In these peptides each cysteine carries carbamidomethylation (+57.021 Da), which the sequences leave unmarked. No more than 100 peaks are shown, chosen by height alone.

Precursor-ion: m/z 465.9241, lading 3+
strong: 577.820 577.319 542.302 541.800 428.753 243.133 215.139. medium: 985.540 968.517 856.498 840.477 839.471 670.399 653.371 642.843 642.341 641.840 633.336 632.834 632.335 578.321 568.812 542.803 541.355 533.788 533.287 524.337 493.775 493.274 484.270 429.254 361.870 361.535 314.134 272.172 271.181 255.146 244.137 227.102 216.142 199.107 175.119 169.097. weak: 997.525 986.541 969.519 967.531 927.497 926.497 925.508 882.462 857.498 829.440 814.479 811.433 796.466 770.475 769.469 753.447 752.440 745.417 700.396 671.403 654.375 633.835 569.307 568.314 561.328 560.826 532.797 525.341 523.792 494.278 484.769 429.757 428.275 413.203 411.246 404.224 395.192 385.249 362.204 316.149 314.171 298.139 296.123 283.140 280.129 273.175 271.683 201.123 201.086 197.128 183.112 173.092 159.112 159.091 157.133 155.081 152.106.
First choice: LEAPESVELRPR (confidence 0.99)
Molecular formula: C60H102N18O20
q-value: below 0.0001
From protein: Resistance-Nodulation-Cell Division (RND) multidrug efflux membrane fusion protein MexE (mexE, Q9I0Y9)
Position in protein: 59-70
Precursor neutral mass: 1394.750 Da
Residues the ladder does not order: none
Ion assignments: {"541.800": "y9++", "577.319": "y10++", "215.139": "a2", "577.820": "y10++ isotope", "542.302": "y9++ isotope", "243.133": "b2", "428.753": "y7++", "641.840": "y11++", "272.172": "y2", "642.341": "y11++ isotope", "493.274": "y8++", "227.102": "int(PE)", "429.254": "y7++ isotope", "361.535": "y9+++", "839.471": "y7-NH3", "578.321": "y10++ 2nd isotope", "199.107": "int(PE-CO)", "271.181": "y4++", "542.803": "y9++ 2nd isotope", "533.287": "y9-NH3++", "541.355": "y4", "493.775": "y8++ isotope", "361.870": "y9+++ isotope", "856.498": "y7", "653.371": "y5-NH3", "968.517": "y8-NH3", "314.134": "int(PES)", "216.142": "a2 isotope", "175.119": "y1", "533.788": "y9-NH3++ isotope", "244.137": "b2 isotope", "670.399": "y5", "840.477": "y7-NH3 isotope", "169.097": "int(AP)", "985.540": "y8", "484.270": "y8-H2O++", "255.146": "y2-NH3", "568.812": "y10-H2O++ isotope", "642.843": "y11++ 2nd isotope", "857.498": "y7 isotope", "314.171": "b3", "298.139": "int(EAP)", "568.314": "y10-H2O++", "969.519": "y8-NH3 isotope", "362.204": "y9+++ 2nd isotope", "752.440": "y6-NH3", "271.683": "y4++ isotope", "296.123": "int(PES-H2O)", "280.129": "int(EAP-H2O)", "654.375": "y5-NH3 isotope", "769.469": "y6", "986.541": "y8 isotope", "411.246": "y3-NH3", "429.757": "y7++ 2nd isotope", "532.797": "y9-H2O++", "494.278": "y8++ 2nd isotope", "173.092": "int(EA-CO)", "484.769": "y8-H2O++ isotope", "273.175": "y2 isotope", "428.275": "y3", "671.403": "y5 isotope", "753.447": "y6-NH3 isotope", "967.531": "y8-H2O", "413.203": "int(PESV)", "770.475": "y6 isotope", "201.086": "int(EA)", "316.149": "int(ESV)"}

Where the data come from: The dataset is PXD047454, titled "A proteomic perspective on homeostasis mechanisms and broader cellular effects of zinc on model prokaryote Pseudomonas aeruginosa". The origin of the sample is Pseudomonas aeruginosa PAO1. Conditions of this sample: material: cells; medium: M9 minimal medium; time: 16 h (mid-log phase). Proteolytic enzyme: trypsin. The instrument used was Q Exactive.